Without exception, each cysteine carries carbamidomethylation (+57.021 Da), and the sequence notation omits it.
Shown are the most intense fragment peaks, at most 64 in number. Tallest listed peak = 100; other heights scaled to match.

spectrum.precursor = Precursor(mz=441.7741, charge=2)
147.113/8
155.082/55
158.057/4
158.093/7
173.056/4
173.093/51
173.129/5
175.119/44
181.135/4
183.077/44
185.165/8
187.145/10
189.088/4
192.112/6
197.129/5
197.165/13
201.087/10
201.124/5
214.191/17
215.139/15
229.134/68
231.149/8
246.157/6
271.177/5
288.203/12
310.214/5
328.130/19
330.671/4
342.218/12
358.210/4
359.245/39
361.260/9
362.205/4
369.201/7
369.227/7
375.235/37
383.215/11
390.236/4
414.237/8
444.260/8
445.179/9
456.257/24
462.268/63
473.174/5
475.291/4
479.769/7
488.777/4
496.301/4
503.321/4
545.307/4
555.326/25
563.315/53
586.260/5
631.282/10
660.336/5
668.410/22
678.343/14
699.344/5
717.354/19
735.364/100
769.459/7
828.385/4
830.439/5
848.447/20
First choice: LTIVSPPR (near certain)
Formula: C40H71N11O11
Share of listed intensity explained: 17%
Bond coverage: 6 of 7
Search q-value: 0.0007
Stretches of unproven order: none
Ions assigned:
175.119: y1
369.227: y3
456.257: y4
555.326: y5
668.410: y6
769.459: y7
215.139: b2
158.093: y1-NH3
197.129: b2-H2O
310.214: b3-H2O
187.145: a2

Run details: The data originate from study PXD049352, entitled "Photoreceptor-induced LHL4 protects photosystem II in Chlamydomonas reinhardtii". The origin of the sample is Chlamydomonas reinhardtii. Mildly lysed cells crosslinked with DMTMM, thylakoids purified and separated by BN-PAGE; LHL4 bands excised, re-crosslinked, in-gel digested; 180 min LC gradient, Orbitrap Exploris 480, stepped HCD, charge 3-8. Digest: trypsin. Instrument used: Orbitrap Exploris 480.